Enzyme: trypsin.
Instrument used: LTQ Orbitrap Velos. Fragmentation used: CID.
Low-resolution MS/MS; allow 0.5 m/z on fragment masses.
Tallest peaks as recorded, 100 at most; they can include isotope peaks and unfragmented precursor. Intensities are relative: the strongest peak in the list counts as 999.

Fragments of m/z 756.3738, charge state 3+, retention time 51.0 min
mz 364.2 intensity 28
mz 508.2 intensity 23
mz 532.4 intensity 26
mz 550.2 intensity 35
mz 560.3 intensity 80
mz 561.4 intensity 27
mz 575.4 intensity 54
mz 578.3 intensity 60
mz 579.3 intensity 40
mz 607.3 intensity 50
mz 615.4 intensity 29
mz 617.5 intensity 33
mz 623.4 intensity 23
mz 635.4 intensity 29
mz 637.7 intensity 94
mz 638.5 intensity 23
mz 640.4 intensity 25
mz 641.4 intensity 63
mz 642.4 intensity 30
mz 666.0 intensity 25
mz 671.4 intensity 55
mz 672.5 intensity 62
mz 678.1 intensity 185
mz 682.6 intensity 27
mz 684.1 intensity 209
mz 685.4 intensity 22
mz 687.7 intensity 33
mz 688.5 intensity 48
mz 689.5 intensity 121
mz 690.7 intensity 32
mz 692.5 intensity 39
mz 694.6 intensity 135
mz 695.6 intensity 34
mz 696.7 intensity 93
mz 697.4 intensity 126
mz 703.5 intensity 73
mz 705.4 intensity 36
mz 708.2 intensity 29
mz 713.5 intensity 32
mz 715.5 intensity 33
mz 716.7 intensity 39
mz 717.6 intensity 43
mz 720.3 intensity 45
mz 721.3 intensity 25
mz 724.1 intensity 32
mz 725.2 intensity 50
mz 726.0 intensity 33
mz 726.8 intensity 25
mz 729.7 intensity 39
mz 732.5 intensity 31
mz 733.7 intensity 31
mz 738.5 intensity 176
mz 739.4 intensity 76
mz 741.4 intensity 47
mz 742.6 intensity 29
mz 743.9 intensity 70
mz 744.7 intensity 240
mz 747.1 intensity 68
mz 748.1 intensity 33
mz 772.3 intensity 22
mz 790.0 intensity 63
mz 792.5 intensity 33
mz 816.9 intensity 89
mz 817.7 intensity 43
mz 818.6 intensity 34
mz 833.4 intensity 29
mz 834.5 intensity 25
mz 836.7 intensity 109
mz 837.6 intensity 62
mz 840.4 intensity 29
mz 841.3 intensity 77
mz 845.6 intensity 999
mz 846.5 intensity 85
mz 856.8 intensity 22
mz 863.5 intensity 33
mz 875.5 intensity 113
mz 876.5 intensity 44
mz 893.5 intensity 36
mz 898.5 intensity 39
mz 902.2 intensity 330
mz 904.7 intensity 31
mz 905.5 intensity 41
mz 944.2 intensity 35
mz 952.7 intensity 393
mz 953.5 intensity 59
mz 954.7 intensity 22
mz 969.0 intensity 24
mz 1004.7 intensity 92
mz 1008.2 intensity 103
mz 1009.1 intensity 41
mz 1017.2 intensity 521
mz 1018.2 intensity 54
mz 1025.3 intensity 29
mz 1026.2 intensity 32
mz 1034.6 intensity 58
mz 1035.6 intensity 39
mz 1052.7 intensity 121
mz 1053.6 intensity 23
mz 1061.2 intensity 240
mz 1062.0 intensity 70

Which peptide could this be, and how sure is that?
{"YAETLGNMLRDQGETQEALK": "99%"}

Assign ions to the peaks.
364.2 b3
578.3 b5
637.7 y11++
689.5 y6
694.6 y12++
816.9 y14++
845.6 y15++
875.5 y8
876.5 y8 isotope
902.2 y16++
952.7 y17++
1004.7 b18++
1008.2 y18-H2O++
1017.2 y18++
1052.7 y19++
1061.2 b19++

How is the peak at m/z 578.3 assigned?
At m/z 578.3: b5, corresponding to the first 5 residues (YAETL), charge 1+.

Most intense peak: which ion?
Peak at m/z 845.6, assigned y15++: the last 15 residues (GNMLRDQGETQEALK), charge 2+.